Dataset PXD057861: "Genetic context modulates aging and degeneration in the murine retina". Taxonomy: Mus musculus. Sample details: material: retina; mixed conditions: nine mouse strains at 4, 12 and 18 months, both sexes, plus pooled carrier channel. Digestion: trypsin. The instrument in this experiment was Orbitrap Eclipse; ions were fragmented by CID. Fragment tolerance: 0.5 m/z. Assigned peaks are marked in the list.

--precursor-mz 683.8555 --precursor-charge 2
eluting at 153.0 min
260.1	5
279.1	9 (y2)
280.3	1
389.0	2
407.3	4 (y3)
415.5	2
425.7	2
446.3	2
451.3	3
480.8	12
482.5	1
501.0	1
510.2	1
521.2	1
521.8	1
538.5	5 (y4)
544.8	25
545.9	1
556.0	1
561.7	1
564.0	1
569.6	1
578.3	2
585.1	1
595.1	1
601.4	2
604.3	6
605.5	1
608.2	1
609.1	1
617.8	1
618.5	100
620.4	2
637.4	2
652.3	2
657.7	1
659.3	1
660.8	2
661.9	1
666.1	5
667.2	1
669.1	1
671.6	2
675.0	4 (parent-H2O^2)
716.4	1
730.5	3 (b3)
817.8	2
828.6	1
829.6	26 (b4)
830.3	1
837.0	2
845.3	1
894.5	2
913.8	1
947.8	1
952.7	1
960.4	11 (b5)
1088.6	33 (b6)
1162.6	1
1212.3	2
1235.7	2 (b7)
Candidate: (+304.21)-FDYVMQFL [confident]
Theoretical neutral mass: 1365.6964 Da
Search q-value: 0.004
From protein: Glutaminase kidney isoform, mitochondrial (Gls, D3Z7P3)
Organism: Mus musculus
Residues the ladder does not order: F1-Y3